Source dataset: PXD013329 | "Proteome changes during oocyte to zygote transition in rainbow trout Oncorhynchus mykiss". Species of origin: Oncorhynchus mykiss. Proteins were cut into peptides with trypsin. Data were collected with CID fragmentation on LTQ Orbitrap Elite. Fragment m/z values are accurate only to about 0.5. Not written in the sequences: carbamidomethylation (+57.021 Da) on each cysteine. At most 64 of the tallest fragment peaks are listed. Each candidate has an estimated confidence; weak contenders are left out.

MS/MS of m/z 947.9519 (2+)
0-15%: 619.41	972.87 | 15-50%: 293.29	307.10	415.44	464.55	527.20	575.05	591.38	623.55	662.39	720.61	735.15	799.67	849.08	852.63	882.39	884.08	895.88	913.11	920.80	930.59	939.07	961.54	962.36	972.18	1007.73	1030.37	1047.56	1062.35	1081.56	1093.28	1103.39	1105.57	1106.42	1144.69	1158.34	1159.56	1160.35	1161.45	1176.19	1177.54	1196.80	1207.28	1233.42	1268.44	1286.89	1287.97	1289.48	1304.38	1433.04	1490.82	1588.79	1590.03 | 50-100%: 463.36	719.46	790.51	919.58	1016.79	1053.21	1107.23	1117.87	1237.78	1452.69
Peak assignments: 307.10 is y2+ | 463.36 is y4+ | 591.38 is y5+ | 662.39 is y6+ | 719.46 is y7+ | 790.51 is y8+ | 919.58 is y9+ | 1047.56 is y10+ | 1160.35 is y11+ | 1289.48 is y12+ | 1452.69 is y13+ | 1105.57 is b9+ | 1233.42 is b11+ | 1588.79 is b15+ | 1159.56 is b10-NH3+ | 415.44 is a4+ | 939.07 is precursor-H2O++ | 464.55 is y4+ M+1 | 1106.42 is b9+ M+1 | 1161.45 is y11+ M+1
Best candidate: TQNVYELQEAGAQGVCK (99%)
Formula: C79H127N23O29S; Precursor error: +0.1 ppm; Matched intensity: 35%; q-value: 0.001; Precursor neutral mass: 1893.889 Da